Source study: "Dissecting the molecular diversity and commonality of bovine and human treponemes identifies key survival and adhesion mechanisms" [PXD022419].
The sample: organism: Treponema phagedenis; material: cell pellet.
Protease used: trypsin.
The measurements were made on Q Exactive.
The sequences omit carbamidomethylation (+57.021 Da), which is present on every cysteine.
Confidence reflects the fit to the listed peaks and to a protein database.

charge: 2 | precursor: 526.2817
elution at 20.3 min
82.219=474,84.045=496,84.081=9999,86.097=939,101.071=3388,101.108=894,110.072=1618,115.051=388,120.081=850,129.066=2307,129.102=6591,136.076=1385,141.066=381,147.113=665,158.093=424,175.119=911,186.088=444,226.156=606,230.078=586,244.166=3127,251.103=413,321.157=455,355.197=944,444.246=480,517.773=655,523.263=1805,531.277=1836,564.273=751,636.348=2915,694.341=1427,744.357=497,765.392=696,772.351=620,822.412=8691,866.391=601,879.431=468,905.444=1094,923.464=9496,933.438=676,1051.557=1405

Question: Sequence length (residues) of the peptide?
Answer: Residue count: 9.

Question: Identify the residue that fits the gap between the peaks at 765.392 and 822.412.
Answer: They sit 57.020 apart, and that matches glycine (G) (residue mass 57.021).

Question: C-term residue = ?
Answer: Arginine [R].

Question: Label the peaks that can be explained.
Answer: 175.119: y1 +R, 523.263: y4 +GQY, 636.348: y5 +L, 765.392: y6 +E, 822.412: y7 +G, 923.464: y8 +T, 158.093: y1-17, 321.157: y2-17, 905.444: y8-18, 101.108: a1, 517.773: precursor-17^2, 1051.557: precursor, 84.045: Imm-E-18, 84.081: Imm-K-17, 86.097: Imm-L/I, 101.071: Imm-Q, 136.076: Imm-Y

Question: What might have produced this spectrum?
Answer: KTGELGQYR
Conf.: almost certain
Another precursor seems to contribute: GAGGDYSAEPK/2 at m/z 526.24, with 129.066: b2, 147.113: y1, 186.088: b3, 244.166: y2, 444.246: y4, 531.277: y5, 694.341: y6, 866.391: y8